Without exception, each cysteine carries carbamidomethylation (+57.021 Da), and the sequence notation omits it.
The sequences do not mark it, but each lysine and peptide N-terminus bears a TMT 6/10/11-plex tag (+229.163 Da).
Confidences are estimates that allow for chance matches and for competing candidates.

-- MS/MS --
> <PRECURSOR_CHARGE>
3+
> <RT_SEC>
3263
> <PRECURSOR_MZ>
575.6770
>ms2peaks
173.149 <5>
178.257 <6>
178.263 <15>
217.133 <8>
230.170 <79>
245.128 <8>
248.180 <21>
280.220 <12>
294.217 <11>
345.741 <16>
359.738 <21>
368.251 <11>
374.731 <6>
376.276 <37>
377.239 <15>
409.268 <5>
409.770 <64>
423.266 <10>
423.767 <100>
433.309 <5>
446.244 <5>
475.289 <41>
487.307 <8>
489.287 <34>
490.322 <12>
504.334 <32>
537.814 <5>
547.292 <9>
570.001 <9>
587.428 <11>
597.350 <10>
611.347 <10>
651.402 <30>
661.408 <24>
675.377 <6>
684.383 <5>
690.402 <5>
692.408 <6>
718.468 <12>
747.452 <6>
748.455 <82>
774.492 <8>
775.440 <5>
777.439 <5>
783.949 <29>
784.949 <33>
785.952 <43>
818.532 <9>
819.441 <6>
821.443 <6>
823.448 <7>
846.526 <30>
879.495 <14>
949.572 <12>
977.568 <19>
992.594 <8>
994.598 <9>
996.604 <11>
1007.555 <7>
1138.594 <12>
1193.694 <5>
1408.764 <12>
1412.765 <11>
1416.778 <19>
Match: KMQMPFQK, probability 0.99
Molecular formula: C70[13C]12H136N15[15N]3O17S2 | Monoisotopic mass: 1724.0086 Da | Bond coverage: 7 of 7 | Precursor neutral mass: 1724.009 Da | Stretches of unproven order: none
Assigned peaks: 376.276 = y1; 504.334 = y2; 651.402 = y3; 748.455 = y4; 374.731 = y4^2; 879.495 = y5; 1007.555 = y6; 1138.594 = y7; 587.428 = b1; 294.217 = b1^2; 718.468 = b2; 359.738 = b2^2; 846.526 = b3; 423.767 = b3^2; 977.568 = b4; 489.287 = b4^2; 537.814 = b5^2; 611.347 = b6^2; 675.377 = b7^2; 487.307 = y2-NH3; 818.532 = a3; 949.572 = a4; 570.001 = prec-NH3^3; 217.133 = int. PF-CO; 245.128 = int. PF; 230.170 = cleaved tag

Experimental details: The biological source of the sample is Cricetulus griseus. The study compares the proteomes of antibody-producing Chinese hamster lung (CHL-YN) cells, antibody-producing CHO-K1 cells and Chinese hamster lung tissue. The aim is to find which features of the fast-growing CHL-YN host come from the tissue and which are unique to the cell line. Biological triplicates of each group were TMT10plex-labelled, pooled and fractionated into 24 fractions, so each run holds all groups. Sample conditions: tmt channels: CHO-K1-IgG cells, CHL-YN-IgG cells, lung tissue (triplicates); fraction: 23. The enzyme used for digestion was trypsin. The instrument was Orbitrap Fusion Lumos, and the fragmentation method was HCD.